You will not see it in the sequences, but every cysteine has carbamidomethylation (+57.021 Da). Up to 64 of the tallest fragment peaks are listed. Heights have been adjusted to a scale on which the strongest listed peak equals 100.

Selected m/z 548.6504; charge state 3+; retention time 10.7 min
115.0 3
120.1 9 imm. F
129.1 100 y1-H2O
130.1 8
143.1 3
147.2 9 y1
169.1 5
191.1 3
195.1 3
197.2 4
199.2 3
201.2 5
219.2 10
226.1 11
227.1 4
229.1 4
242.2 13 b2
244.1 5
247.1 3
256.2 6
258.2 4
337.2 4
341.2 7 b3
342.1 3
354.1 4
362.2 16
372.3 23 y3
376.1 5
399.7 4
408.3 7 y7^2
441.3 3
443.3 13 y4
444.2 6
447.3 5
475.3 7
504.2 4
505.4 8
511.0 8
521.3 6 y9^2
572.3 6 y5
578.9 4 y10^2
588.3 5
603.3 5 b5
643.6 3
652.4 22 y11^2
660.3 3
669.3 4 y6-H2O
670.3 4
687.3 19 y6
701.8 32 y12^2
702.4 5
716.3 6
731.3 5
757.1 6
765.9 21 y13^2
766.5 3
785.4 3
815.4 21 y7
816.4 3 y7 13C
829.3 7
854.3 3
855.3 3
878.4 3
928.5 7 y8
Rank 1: LKVFDLLKDEAPQK 99%
Modified residues: none
Calculated monoisotopic mass: 1642.9294 Da
Precursor mass error: -0.0 ppm
Explained intensity: 60%
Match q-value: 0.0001
Measured neutral mass: 1642.929 Da
Order not shown by the fragments: P12-Q13

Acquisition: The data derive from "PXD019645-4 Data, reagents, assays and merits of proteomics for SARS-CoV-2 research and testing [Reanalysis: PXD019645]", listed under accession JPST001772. The digestion used trypsin. Tandem mass spectra were obtained on Orbitrap Fusion Lumos. Low-resolution MS/MS; allow 0.5 m/z on fragment masses.